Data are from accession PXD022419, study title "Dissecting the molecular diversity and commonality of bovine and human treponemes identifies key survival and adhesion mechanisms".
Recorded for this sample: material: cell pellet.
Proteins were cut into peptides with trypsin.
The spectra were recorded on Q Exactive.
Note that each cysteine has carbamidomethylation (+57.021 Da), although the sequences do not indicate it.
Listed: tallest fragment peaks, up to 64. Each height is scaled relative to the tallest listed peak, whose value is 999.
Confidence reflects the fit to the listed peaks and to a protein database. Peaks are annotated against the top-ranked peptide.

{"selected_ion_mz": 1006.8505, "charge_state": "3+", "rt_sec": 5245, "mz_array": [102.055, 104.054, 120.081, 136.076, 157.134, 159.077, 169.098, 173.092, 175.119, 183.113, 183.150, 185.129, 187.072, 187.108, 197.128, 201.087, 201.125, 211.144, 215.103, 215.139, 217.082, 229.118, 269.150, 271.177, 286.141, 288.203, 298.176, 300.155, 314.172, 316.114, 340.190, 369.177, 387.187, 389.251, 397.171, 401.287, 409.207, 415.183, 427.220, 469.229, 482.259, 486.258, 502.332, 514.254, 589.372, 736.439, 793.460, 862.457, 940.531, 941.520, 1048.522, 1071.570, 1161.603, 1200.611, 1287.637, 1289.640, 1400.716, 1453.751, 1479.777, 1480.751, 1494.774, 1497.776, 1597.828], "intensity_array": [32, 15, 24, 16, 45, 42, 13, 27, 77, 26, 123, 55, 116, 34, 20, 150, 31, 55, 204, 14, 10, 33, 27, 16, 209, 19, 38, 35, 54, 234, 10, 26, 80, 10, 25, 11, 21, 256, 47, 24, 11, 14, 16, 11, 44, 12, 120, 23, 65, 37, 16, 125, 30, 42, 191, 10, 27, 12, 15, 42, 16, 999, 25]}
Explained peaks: y24-H2O++ = 1287.64, y1 = 175.12, b2 = 185.13, b3 = 314.17, a2 = 157.13, imm E = 102.06, y10 = 1161.60, y7 = 862.46, imm Y = 136.08, y13 = 1494.77, y9 = 1048.52, y4-H2O = 486.26, y3 = 389.25
Proposed peptides:
#1 ALELDPDNSTALNGLGYILADTEKDLTR	0.90
Precursor error: +3.4 ppm; Intensity explained: 14%; Protein: Tetratricopeptide repeat protein (HMPREF9195_01692, A0AA87NT82); Position in protein: 133-160; Neutral mass: 3017.530 Da; Residues the ladder does not order: A1-L2, L4-L15, G16-I18, A20-D21, T22-D25, L26-T27
Probable co-eluting peptide: VDAEVPLSEMFGFSTILR (2+, m/z 1006.02): b2 = 215.10, b3 = 286.14, y2 = 288.20, y3 = 401.29, b4 = 415.18, y4 = 502.33, b5 = 514.25, y6 = 736.44, y7 = 793.46, y9 = 1071.57, y10 = 1200.61, y12 = 1400.72, y13 = 1497.78